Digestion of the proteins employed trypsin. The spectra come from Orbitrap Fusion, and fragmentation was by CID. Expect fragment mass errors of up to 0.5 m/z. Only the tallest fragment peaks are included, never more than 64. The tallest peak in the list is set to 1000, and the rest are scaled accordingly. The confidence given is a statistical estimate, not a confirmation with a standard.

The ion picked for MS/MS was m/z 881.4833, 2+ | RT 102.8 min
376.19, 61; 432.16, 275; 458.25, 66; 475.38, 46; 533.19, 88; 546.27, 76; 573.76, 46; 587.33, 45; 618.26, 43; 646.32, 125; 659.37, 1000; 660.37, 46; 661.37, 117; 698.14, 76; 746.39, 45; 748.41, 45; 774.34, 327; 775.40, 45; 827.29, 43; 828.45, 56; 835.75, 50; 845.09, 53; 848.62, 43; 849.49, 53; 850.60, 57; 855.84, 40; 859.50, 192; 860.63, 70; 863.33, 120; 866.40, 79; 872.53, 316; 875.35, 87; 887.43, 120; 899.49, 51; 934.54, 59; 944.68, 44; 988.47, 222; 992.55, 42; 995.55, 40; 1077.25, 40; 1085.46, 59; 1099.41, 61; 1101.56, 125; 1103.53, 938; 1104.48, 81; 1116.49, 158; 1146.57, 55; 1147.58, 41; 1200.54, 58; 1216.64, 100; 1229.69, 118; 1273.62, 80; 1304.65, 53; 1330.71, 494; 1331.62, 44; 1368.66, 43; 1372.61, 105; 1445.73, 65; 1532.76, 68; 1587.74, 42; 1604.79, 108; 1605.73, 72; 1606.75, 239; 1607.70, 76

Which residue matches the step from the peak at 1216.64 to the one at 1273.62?
The distance between the peaks is 56.98, which fits the residue mass of glycine (G), 57.02.

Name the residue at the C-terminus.
R, that is, arginine.

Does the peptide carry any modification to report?
Yes, it carries a TMT 6/10/11-plex tag on the N-terminus.

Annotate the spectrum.
- y6, 546.27
- y7 +L, 659.37
- y9 +TD, 875.35
- y11 +QI, 1116.49
- y12 +L, 1229.69
- y13 +T, 1330.71
- y14 +D, 1445.73
- b2 +[+229.1629]-SD, 432.16
- b3 +T, 533.19
- b4 +L, 646.32
- b6 +QI, 887.43
- b8 +TD, 1103.53
- b9 +L, 1216.64
- b10 +G, 1273.62
- b11 +V, 1372.61
- b14 +SGA, 1587.74
- y11-NH3, 1099.41
- b8-H2O, 1085.46
- a4, 618.26
- a5, 746.39
- a6, 859.50
- y8 or b5, 774.34
- y10 or b7, 988.47
- precursor-H2O 2+, 872.53
- y7 iso1, 660.37
- b8 iso1, 1104.48
- y13 iso1, 1331.62

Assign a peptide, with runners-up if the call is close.
[+229.1629]-SDTLQITDLGVSGAR
How sure: confident
Other contenders: none found